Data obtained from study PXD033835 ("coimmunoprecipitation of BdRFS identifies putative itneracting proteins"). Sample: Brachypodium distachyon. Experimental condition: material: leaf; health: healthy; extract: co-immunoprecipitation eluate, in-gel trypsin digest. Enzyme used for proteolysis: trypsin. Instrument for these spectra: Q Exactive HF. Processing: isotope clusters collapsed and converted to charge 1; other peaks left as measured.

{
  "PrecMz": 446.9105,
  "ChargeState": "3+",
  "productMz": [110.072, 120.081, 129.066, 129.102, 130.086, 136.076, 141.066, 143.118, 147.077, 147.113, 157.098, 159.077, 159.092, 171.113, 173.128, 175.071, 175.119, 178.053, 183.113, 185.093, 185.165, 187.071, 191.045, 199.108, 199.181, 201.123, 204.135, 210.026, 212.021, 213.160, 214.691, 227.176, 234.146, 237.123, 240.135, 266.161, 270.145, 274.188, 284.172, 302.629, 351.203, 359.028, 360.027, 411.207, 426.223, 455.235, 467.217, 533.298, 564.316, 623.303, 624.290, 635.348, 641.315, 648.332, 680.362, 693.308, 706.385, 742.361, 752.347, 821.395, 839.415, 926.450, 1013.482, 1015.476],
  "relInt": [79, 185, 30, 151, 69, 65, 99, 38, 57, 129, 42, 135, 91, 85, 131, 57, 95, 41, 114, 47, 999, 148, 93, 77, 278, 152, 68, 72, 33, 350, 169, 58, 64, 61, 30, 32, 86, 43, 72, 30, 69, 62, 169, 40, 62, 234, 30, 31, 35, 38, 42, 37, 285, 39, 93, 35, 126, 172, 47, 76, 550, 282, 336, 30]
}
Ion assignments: 147.113 is y1, 284.172 is y2, 455.235 is y4, 641.315 is y5, 742.361 is y6, 839.415 is y7, 926.450 is y8, 1013.482 is y9, 213.160 is b2, 129.102 is y1-18, 130.086 is y1-17, 266.161 is y2-18, 624.290 is y5-17, 411.207 is y7-18^2, 185.165 is a2, 147.077 is int SS-28, 157.098 is int SP-28, 171.113 is int PT-28, 173.128 is int IS-28, 175.071 is int SS, 183.113 is int IS-18, 185.093 is int SP, 199.108 is int PT, 199.181 is int LI-28, 201.123 is int IS, 227.176 is int LI, 693.308 is int PTWGNH, 110.072 is H immonium, 159.092 is W immonium
First choice: VLISSPTWGNHK, probability 0.99
Formula: C61H95N17O17
Calculated monoisotopic mass: 1337.7092 Da
Precursor error: +0.4 ppm
Backbone bonds with an ion: 9 of 11
From protein: aspartate transaminase (LOC100831644, I1IDH8)
Protein positions: 176-187
Neutral mass: 1337.710 Da
Stretches of unproven order: V1-L2, G9-N10